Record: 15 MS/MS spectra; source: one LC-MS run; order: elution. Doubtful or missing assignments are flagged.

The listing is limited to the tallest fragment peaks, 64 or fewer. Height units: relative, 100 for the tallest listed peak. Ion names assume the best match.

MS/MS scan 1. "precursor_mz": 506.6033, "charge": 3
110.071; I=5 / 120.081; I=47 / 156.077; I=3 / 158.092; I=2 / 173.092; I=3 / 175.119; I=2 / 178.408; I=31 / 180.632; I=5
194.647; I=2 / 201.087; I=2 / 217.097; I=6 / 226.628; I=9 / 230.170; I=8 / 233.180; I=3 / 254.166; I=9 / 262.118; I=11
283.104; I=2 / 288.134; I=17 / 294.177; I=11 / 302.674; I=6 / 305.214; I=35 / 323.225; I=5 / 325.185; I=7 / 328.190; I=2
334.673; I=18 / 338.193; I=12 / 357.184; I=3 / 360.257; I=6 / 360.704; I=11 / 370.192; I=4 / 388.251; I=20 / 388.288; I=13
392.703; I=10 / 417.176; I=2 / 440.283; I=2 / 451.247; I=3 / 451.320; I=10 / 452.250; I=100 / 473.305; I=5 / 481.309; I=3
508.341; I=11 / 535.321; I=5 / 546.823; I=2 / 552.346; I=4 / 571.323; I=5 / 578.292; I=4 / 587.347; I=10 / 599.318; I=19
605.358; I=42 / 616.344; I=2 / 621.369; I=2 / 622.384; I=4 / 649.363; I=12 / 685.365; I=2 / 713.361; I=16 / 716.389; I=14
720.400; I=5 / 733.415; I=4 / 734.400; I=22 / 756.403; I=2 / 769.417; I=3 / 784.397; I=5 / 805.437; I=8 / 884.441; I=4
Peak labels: 451.320: y1, 508.341: y2, 605.358: y3, 734.400: y4, 805.437: y5, 452.250: b1, 599.318: b2, 713.361: b3, 784.397: b4, 587.347: y3-H2O, 716.389: y4-H2O, 535.321: b2-CH4SO, 649.363: b3-CH4SO, 720.400: b4-CH4SO, 571.323: a2, 685.365: a3, 756.403: a4, 173.092: internal AE-CO, 201.087: internal AE, 262.118: internal FN, 120.081: F immonium, 305.214: tag ion
Possible sequences:
1) (+304.21)-M(+15.99)FNAEN(-17.03)GK(+304.21) - moderate, 75%

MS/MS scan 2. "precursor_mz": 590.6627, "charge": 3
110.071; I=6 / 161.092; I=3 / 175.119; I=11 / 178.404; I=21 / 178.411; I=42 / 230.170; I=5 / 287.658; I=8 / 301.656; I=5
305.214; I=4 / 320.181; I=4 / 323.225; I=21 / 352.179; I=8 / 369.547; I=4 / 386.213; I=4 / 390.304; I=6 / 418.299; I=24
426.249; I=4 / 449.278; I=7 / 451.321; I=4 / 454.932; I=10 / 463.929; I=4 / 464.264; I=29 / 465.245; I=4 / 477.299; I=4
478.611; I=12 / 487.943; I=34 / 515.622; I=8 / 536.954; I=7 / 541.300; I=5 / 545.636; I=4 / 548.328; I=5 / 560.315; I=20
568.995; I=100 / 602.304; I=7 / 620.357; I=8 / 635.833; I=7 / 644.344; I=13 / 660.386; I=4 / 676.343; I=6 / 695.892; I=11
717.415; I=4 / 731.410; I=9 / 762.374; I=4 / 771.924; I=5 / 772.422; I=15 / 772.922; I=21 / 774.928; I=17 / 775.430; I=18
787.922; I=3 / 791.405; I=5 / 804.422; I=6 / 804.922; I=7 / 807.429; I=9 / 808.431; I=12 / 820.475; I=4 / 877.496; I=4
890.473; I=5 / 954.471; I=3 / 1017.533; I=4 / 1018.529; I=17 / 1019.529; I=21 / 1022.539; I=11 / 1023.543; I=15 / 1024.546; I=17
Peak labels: 175.119: y1, 386.213: y3, 676.343: y11(2+), 418.299: b1, 449.278: b5(2+), 808.431: y7-CH4SO, 644.344: y11-CH4SO(2+), 390.304: a1, 568.995: precursor-CH4SO(3+), 305.214: tag ion
Possible sequences:
1) (+304.21)-IPPERPEM(+15.99)LPNR picked at isotope +1 - low, 45%

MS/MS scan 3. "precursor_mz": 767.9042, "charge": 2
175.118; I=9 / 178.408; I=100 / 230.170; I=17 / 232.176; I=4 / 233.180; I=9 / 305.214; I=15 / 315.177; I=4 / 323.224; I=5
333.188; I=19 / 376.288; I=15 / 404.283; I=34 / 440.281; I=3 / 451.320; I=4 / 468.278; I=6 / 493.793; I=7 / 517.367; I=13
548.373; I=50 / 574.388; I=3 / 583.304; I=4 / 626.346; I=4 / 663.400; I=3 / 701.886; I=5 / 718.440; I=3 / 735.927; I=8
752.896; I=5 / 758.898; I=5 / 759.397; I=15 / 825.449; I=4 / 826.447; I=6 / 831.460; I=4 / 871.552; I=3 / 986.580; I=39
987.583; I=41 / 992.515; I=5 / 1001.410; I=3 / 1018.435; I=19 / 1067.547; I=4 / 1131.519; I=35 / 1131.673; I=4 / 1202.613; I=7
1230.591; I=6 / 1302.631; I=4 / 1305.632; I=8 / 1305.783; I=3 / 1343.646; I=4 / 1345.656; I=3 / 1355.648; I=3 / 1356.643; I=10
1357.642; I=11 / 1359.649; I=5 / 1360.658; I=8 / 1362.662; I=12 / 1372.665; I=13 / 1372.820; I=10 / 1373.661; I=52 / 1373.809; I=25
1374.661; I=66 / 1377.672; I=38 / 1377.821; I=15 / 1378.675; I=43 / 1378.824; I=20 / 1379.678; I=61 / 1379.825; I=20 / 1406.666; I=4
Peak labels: 175.118: y1, 333.188: y3, 1018.435: y10, 1131.519: y11, 404.283: b1, 517.367: b2, 574.388: b3, 718.440: b5, 992.515: b7, 1202.613: b9, 315.177: y3-H2O, 1001.410: y10-NH3, 1343.646: b11-NH3, 376.288: a1, 758.898: precursor-H2O(2+), 305.214: tag ion
Possible sequences:
1) (+304.21)-VIGSGC(+57.02)NLD(-18.01)SAR - high, 85%
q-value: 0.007

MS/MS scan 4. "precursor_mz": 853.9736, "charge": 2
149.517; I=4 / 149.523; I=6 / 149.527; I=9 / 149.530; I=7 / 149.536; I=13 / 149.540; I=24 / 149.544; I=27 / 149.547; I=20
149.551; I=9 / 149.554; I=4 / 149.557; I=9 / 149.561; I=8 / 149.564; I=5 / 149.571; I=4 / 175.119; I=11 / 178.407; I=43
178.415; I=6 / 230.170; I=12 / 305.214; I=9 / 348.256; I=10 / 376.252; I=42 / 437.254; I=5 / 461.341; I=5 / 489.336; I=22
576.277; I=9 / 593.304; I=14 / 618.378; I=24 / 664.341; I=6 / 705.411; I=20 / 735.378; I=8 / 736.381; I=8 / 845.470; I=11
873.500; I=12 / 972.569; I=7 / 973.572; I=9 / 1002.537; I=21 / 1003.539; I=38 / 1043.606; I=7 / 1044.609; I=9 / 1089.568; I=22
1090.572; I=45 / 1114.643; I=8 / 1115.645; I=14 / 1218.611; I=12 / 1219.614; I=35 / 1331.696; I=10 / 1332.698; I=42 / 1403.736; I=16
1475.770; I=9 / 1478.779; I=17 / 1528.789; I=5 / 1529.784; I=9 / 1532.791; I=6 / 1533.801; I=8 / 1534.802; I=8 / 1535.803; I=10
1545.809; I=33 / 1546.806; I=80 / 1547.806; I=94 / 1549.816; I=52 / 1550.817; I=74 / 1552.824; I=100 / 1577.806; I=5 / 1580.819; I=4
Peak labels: 175.119: y1, 593.304: y5, 664.341: y6, 735.378: y7, 1002.537: y10, 1089.568: y11, 1218.611: y12, 1331.696: y13, 376.252: b1, 489.336: b2, 618.378: b3, 705.411: b4, 873.500: b6, 972.569: b7, 1043.606: b8, 1114.643: b9, 576.277: y5-NH3, 348.256: a1, 461.341: a2, 305.214: tag ion, 1044.609: b8 M+1
Possible sequences:
1) (+304.21)-AIESPAVAAPAYSR - very high, 99%
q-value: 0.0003

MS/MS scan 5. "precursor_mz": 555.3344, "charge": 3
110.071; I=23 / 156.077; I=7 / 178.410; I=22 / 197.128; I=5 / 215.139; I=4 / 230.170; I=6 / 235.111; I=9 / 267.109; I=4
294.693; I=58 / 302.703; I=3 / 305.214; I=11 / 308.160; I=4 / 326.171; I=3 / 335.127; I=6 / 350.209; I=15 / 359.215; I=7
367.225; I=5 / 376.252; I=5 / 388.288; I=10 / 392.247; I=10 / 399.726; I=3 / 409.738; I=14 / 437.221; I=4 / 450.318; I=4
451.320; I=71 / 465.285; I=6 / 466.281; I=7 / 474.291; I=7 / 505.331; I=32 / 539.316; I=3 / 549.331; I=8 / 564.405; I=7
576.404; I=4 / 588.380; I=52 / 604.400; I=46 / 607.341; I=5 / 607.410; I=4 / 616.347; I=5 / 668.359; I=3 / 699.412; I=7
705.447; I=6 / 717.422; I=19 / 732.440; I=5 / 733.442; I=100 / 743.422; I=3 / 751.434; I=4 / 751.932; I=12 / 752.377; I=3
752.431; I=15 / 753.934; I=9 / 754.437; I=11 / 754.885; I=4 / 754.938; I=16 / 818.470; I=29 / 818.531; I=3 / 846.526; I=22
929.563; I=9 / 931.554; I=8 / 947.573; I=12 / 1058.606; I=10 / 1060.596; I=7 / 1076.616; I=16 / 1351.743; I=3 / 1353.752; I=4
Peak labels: 451.320: y1, 588.380: y2, 294.693: y2(2+), 717.422: y3, 359.215: y3(2+), 818.470: y4, 409.738: y4(2+), 931.554: y5, 466.281: y5(2+), 1060.596: y6, 392.247: b1, 505.331: b2, 604.400: b3, 733.442: b4, 846.526: b5, 947.573: b6, 1076.616: b7, 607.341: b8(2+), 699.412: y3-H2O, 350.209: y3-H2O(2+), 929.563: b6-H2O, 1058.606: b7-H2O, 576.404: a3, 705.447: a4, 818.531: a5, 549.331: precursor-H2O(3+), 197.128: internal IT-H2O, 215.139: internal IT, 267.109: internal EH, 110.071: H immonium, 305.214: tag ion
Possible sequences:
1) (+304.21)-SLVEITEHK(+304.21) - very high, 99%
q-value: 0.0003

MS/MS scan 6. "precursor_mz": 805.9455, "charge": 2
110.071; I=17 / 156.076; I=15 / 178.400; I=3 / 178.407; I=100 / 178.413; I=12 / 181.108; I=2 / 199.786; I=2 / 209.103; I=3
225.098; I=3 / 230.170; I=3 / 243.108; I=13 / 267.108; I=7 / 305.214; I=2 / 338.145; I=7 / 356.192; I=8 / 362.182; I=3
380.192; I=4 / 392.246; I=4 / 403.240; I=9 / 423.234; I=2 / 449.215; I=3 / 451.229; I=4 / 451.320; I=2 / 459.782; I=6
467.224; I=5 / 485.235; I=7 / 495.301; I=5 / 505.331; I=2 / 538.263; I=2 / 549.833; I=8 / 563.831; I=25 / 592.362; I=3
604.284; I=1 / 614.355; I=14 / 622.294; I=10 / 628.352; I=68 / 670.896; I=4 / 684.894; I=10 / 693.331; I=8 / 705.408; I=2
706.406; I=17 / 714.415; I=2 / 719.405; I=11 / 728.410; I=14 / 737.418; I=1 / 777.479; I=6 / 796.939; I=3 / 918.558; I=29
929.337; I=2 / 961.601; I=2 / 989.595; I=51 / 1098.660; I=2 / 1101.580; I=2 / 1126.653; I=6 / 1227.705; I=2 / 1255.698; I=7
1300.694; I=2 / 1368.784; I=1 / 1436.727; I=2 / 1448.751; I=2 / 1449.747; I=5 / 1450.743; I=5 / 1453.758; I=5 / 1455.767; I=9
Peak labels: 156.076: y1, 243.108: y2, 356.192: y3, 485.235: y4, 622.294: y5, 693.331: y6, 392.246: b1, 505.331: b2, 592.362: b3, 706.406: b4, 918.558: b6, 989.595: b7, 1126.653: b8, 563.831: b8(2+), 1255.698: b9, 628.352: b9(2+), 1368.784: b10, 684.894: b10(2+), 728.410: b11(2+), 225.098: y2-H2O, 467.224: y4-H2O, 604.284: y5-H2O, 719.405: b11-H2O(2+), 961.601: a7, 1098.660: a8, 1227.705: a9, 796.939: precursor-H2O(2+), 181.108: internal AH-CO, 209.103: internal AH, 267.108: internal HE, 338.145: internal AHE, 362.182: internal HEI-H2O, 380.192: internal HEI, 451.229: internal IAHE, 110.071: H immonium, 305.214: tag ion
Possible sequences:
1) (+304.21)-SLSNVIAHEISH - very high, 99%
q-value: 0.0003

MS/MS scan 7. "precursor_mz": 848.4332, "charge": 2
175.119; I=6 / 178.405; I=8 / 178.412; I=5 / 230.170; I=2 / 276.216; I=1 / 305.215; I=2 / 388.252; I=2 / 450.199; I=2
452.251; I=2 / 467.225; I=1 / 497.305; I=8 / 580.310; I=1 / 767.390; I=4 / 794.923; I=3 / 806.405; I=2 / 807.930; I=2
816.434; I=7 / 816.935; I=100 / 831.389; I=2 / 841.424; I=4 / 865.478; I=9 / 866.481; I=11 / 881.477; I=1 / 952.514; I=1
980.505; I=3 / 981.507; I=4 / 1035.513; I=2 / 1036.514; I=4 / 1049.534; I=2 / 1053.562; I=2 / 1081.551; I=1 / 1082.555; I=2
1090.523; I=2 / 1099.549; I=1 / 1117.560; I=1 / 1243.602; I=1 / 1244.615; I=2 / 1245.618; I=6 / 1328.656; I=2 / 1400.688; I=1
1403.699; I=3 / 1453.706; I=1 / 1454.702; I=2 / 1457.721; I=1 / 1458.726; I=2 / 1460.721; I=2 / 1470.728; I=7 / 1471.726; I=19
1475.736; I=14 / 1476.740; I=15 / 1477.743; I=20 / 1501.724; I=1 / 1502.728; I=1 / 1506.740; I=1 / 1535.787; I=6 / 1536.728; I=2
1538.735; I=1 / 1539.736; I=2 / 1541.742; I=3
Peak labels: 175.119: y1, 467.225: y3, 580.310: y4, 865.478: y7, 980.505: y8, 1081.551: y9, 1244.615: y10, 452.251: b1, 831.389: b4, 450.199: y3-NH3, 767.390: b4-CH4SO, 816.434: precursor-CH4SO(2+), 305.215: tag ion
Possible sequences:
1) (+304.21)-M(+15.99)YTDLATIYER - high, 90%
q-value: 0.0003

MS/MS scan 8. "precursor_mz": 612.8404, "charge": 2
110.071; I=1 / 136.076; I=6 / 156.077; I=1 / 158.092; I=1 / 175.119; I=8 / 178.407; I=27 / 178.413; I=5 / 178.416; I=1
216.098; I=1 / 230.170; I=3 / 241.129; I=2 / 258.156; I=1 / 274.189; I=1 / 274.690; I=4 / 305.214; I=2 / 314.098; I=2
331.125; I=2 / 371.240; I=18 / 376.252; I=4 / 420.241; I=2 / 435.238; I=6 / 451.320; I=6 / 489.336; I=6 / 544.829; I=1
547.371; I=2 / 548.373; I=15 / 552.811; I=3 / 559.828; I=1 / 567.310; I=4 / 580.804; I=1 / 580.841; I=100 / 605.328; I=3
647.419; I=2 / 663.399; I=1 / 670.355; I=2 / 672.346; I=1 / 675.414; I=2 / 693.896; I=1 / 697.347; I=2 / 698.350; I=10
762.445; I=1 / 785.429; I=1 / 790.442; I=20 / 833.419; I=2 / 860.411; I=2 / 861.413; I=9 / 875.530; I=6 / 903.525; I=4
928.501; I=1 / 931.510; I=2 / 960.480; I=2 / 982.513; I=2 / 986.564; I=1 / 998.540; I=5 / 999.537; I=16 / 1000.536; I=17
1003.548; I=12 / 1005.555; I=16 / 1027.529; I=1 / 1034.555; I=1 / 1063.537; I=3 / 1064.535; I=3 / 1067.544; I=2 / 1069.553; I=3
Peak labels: 175.119: y1, 435.238: y3, 376.252: b1, 489.336: b2, 675.414: b3, 790.442: b4, 903.525: b5, 158.092: y1-NH3, 258.156: y2-CH4SO, 371.240: y3-CH4SO, 672.346: y5-CH4SO, 785.429: y6-CH4SO, 986.564: b6-CH4SO, 647.419: a3, 762.445: a4, 875.530: a5, 580.841: precursor-CH4SO(2+), 305.214: tag ion
Possible sequences:
1) (+304.21)-ALWDIM(+15.99)R - moderate, 75%

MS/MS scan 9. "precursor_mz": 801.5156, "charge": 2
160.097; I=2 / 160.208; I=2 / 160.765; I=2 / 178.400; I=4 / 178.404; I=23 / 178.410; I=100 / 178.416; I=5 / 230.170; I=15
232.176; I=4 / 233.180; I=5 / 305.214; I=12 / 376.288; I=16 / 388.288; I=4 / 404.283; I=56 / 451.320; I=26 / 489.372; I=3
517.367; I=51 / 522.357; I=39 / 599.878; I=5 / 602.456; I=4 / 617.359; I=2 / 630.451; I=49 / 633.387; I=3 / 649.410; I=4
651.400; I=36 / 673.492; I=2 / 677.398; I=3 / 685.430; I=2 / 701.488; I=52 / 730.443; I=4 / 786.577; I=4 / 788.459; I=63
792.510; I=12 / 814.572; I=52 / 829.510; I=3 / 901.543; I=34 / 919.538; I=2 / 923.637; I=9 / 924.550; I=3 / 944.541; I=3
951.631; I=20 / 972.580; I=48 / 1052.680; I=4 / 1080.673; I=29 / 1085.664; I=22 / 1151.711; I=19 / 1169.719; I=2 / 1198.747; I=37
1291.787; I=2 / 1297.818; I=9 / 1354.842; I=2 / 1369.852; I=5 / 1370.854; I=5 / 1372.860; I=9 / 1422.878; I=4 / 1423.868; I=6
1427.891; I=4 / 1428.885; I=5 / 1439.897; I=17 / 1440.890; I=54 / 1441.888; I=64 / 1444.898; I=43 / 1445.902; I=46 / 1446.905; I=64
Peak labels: 451.320: y1, 522.357: y2, 651.400: y3, 788.459: y4, 901.543: y5, 972.580: y6, 1085.664: y7, 1198.747: y8, 599.878: y8(2+), 404.283: b1, 517.367: b2, 630.451: b3, 701.488: b4, 814.572: b5, 951.631: b6, 1080.673: b7, 1151.711: b8, 633.387: y3-H2O, 376.288: a1, 489.372: a2, 602.456: a3, 673.492: a4, 786.577: a5, 923.637: a6, 1052.680: a7, 792.510: precursor-H2O(2+), 305.214: tag ion
Possible sequences:
1) (+304.21)-VLIALHEAK(+304.21) - very high, 99%
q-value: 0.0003

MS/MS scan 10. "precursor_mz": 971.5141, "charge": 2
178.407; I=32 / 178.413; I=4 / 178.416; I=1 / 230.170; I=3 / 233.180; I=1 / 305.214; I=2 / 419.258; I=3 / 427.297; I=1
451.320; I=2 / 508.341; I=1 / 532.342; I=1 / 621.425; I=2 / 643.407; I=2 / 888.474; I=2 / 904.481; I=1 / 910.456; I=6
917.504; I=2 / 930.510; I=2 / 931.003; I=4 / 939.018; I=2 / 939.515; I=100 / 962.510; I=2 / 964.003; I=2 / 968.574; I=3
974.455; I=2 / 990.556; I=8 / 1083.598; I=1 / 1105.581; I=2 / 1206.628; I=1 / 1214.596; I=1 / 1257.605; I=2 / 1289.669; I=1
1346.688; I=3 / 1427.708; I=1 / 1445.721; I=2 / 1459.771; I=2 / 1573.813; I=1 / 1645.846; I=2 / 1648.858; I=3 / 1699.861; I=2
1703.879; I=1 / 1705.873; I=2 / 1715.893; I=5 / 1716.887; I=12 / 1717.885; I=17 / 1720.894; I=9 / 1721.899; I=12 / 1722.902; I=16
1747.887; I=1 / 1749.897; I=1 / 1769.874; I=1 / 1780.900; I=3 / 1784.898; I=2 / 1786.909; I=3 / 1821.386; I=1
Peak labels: 451.320: y1, 508.341: y2, 621.425: y3, 990.556: y6, 1105.581: y7, 1206.628: y8, 419.258: b1, 532.342: b2, 1289.669: y9-CH4SO, 1346.688: y10-CH4SO, 1459.771: y11-CH4SO, 888.474: b6-CH4SO, 1257.605: b9-CH4SO, 1427.708: b11-CH4SO, 939.515: precursor-CH4SO(2+), 962.510: precursor-H2O(2+), 305.214: tag ion
Possible sequences:
1) (+304.21)-NLGM(+15.99)TDAFELGK(+304.21) plus a sodium ion in place of a proton (+21.982 Da), site not determined - low, 40%

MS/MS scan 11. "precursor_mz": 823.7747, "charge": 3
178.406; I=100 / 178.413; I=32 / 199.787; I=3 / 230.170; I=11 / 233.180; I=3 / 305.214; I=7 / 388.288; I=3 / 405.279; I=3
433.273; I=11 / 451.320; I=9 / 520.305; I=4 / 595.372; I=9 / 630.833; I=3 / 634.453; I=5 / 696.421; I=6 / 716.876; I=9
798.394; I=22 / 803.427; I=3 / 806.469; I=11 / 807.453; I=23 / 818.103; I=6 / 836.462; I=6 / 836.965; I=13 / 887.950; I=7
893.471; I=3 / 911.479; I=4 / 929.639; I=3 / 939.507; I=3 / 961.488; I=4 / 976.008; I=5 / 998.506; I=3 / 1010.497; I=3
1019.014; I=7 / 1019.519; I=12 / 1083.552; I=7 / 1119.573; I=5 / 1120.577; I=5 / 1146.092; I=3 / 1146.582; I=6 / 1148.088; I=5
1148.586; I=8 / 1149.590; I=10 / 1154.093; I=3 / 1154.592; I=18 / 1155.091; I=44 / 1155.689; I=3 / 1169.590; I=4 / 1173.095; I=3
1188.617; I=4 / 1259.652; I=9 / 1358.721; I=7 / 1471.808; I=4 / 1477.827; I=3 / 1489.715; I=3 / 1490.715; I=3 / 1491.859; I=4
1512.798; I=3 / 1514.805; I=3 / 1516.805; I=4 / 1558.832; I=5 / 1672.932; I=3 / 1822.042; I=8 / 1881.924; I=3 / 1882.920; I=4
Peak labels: 451.320: y1, 595.372: y3, 696.421: y4, 961.488: y6, 1188.617: y8, 1259.652: y9, 1358.721: y10, 1471.808: y11, 1558.832: y12, 836.462: y13(2+), 433.273: b1, 520.305: b2, 798.394: b4, 911.479: b5, 998.506: b6, 806.469: y5-H2O, 807.453: y5-NH3, 893.471: b5-H2O, 405.279: a1, 818.103: precursor-NH3(3+), 305.214: tag ion
Possible sequences:
1) (+304.21)-QSYDISIVAQVDQTGSK(+304.21), carrying a sodium ion in place of a proton (+21.982 Da) at an undetermined site - high, 90%

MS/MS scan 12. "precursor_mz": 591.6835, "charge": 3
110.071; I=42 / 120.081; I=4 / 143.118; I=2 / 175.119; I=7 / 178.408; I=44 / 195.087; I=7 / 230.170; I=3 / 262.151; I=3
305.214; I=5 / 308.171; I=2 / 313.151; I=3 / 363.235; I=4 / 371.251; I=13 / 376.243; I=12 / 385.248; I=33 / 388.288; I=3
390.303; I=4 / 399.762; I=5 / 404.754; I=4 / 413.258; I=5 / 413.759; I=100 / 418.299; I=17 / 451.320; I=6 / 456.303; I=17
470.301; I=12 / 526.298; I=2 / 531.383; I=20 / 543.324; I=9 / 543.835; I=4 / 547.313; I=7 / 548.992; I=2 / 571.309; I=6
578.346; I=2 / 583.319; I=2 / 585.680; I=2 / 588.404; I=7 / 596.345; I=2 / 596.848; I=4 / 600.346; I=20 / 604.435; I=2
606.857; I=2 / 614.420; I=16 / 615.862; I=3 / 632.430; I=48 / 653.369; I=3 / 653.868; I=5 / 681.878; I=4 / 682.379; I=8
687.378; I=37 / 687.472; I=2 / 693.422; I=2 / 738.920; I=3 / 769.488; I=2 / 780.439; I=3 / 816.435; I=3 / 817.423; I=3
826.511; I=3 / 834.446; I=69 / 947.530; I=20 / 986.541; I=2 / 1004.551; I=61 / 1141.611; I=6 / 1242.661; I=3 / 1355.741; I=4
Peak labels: 175.119: y1, 262.151: y2, 543.324: y5, 600.346: y6, 687.378: y7, 834.446: y8, 947.530: y9, 1004.551: y10, 1141.611: y11, 571.309: y11(2+), 1242.661: y12, 1355.741: y13, 418.299: b1, 531.383: b2, 632.430: b3, 769.488: b4, 385.248: b4(2+), 826.511: b5, 413.759: b5(2+), 470.301: b6(2+), 543.835: b7(2+), 615.862: b9(2+), 526.298: y5-NH3, 583.319: y6-NH3, 816.435: y8-H2O, 817.423: y8-NH3, 986.541: y10-H2O, 614.420: b3-H2O, 376.243: b4-H2O(2+), 404.754: b5-H2O(2+), 578.346: b8-H2O(2+), 606.857: b9-H2O(2+), 390.303: a1, 604.435: a3, 585.680: precursor-H2O(3+), 195.087: internal HG, 308.171: internal HGI, 313.151: internal SGPA, 110.071: H immonium, 120.081: F immonium, 305.214: tag ion
Possible sequences:
1) (+304.21)-ILTHGIFSGPAISR - very high, 99%
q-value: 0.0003

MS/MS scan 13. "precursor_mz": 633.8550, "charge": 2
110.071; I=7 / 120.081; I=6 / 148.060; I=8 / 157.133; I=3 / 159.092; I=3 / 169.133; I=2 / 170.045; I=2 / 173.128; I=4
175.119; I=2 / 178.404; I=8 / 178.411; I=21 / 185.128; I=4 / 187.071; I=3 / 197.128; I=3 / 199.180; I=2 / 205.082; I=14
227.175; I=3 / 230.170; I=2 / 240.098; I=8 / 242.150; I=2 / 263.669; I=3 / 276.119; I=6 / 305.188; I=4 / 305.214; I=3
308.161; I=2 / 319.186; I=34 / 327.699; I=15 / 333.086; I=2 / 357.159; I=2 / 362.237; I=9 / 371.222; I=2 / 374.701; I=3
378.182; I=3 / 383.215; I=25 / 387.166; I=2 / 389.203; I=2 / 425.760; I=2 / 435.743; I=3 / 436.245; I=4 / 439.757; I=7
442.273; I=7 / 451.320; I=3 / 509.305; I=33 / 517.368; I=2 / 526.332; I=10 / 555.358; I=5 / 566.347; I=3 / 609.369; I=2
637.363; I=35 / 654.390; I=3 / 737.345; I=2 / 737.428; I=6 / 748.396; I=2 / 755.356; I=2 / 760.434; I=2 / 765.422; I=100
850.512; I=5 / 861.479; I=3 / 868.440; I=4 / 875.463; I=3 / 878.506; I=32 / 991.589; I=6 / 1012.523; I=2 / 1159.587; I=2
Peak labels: 148.060: y1, 205.082: y2, 276.119: y3, 389.203: y4, 362.237: b1, 509.305: b2, 637.363: b3, 765.422: b4, 878.506: b5, 991.589: b6, 187.071: y2-H2O, 748.396: b4-NH3, 861.479: b5-NH3, 609.369: a3, 737.428: a4, 850.512: a5, 157.133: internal LA-CO, 185.128: internal LA, 199.180: internal IL-CO, 227.175: internal IL, 242.150: internal QI, 120.081: F immonium, 305.214: tag ion
Possible sequences:
1) (+304.21)-GFQQILAGE - very high, 99%
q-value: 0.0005

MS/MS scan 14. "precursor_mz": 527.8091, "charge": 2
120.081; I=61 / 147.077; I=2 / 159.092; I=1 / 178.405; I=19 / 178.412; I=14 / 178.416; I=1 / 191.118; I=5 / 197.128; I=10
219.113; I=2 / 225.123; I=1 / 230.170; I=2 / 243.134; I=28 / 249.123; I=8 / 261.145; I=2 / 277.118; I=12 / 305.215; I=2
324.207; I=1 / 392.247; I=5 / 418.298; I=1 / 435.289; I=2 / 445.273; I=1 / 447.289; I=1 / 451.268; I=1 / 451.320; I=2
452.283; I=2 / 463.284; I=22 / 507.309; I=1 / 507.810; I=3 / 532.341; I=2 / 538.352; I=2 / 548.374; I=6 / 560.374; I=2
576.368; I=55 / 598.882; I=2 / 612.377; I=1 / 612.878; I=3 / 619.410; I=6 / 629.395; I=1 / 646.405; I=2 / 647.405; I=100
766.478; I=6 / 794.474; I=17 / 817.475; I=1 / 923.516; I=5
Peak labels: 261.145: y2, 392.247: b1, 463.284: b2, 576.368: b3, 647.405: b4, 794.474: b5, 923.516: b6, 243.134: y2-H2O, 445.273: b2-H2O, 629.395: b4-H2O, 435.289: a2, 548.374: a3, 619.410: a4, 766.478: a5, 191.118: internal AF-CO, 219.113: internal AF, 249.123: internal FE-CO, 277.118: internal FE, 120.081: F immonium, 305.215: tag ion
Possible sequences:
1) (+304.21)-SALAFEL - very high, 99%
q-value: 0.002

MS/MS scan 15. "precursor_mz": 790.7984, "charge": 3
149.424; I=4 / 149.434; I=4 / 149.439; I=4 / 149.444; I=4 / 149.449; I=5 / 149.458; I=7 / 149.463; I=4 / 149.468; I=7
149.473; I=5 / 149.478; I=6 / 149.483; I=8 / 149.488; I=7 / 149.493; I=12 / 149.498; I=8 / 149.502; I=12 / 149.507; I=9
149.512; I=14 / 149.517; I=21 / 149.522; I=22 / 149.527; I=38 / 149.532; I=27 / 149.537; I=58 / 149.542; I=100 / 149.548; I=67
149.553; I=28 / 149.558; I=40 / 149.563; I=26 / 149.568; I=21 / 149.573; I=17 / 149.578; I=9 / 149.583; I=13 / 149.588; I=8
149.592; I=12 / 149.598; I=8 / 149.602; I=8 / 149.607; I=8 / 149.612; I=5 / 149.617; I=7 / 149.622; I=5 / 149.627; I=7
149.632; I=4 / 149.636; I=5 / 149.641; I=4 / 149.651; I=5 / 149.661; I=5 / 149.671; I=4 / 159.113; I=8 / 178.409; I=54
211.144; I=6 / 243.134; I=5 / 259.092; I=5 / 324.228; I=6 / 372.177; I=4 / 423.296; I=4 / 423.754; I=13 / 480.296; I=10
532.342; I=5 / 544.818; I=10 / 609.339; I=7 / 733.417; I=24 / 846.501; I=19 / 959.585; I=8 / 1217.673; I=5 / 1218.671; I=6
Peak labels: 532.342: b3, 733.417: b5, 846.501: b6, 959.585: b7, 1217.673: b9, 1218.671: b9 M+1
Possible sequences:
1) (+304.21)-GGISNILEELVVQPLLVSVS - moderate, 80%

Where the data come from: Taxonomy: Homo sapiens. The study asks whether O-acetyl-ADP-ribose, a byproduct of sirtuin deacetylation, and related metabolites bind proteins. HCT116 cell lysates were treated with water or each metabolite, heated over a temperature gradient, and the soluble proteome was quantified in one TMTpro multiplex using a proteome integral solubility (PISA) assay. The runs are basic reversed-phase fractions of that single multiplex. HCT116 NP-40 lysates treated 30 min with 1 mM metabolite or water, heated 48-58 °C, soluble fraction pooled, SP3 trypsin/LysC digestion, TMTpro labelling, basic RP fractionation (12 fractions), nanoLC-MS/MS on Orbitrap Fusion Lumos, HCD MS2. Recorded for this sample: strain: HCT116; material: cell lysate; extract: soluble fraction after 48-58 °C heat gradient; multiplexed treatments: water control, O-acetyl-ADP-ribose, ADP-ribose, nicotinamide, NAD, AMP (1 mM each). Protein cleavage by trypsin. Precursors were fragmented using HCD; instrument: Orbitrap Fusion Lumos.